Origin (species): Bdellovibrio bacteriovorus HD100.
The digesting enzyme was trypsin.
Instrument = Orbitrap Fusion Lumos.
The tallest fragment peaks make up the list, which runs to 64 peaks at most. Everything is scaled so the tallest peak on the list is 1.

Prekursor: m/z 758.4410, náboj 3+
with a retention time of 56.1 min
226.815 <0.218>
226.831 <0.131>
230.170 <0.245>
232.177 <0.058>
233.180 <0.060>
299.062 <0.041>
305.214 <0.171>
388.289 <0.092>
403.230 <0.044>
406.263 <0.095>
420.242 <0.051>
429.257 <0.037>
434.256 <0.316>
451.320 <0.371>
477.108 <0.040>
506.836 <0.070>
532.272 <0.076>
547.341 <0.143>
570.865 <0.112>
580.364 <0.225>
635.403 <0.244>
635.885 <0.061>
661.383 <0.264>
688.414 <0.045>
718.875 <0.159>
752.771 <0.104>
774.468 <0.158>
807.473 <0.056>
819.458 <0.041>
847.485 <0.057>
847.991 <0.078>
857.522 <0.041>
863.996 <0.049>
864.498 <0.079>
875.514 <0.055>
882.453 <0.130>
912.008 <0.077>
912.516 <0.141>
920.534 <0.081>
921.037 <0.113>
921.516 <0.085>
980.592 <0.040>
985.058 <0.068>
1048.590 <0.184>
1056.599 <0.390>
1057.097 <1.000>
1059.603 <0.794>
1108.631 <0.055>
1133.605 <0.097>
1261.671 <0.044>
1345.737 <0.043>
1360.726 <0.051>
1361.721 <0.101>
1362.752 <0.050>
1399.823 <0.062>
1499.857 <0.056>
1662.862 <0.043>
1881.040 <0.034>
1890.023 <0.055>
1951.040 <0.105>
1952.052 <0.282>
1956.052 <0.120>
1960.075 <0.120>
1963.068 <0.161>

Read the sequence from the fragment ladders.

With m/z 758.4410 and charge 3+, the precursor has a neutral mass of 2272.301 Da.

y ions: C-terminus first, starting mass water plus a proton (19.018):
y1 451.320: +432.302 = K(+304.21)
y2 580.364: +129.044 = E
y(n) 1499.857: +919.493 = residues not identified by this step
Last y ion to MH+: 773.45 = residues not identified by this step

b ions, from the N-terminus, starting at a proton (1.007):
b1 434.256: +433.249 = E with the terminal +304.21
b2 547.341: +113.085 = L/I
b3 661.383: +114.042 = N
b4 774.468: +113.085 = L/I
b5 875.514: +101.046 = T
b7 1133.605: +258.091 = maybe E + E
b8 1261.671: +128.066 = Q
Remainder from the last b ion to MH+ minus water: 993.63 = residues not identified by this step

Joining the ladders at b 1261.671 and y 580.364: 432.28 = K(+304.21)

What the steps support is (+304.21)-ELNLT[258.091]QK(+304.21)EK(+304.21); they leave the rest open. L stands for leucine or isoleucine, which have the same mass.

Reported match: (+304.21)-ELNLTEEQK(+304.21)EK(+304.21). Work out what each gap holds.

258.091: EE, 258.085 by calculation
Calculated mass 2272.310 Da; observed 2272.301 Da.

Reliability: very high
Fragment ions:
y1 451.320
b1 434.256
b3 661.383
y2 580.364
tag ion 305.214
b4 774.468
b2 547.341
b10^2+ isotope 912.516
y10^2+ isotope 921.037
y4^2+ 570.865
parent-NH3^3+ 752.771
b7 1133.605
a1 406.263
y10^2+ 920.534
y9^2+ isotope 864.498
b9^2+ isotope 847.991
b10^2+ 912.008
y3^2+ 506.836
b9^2+ 847.485
y7 1499.857
b5 875.514
y9^2+ 863.996
b8 1261.671
internal EEQK(+304.21) 819.458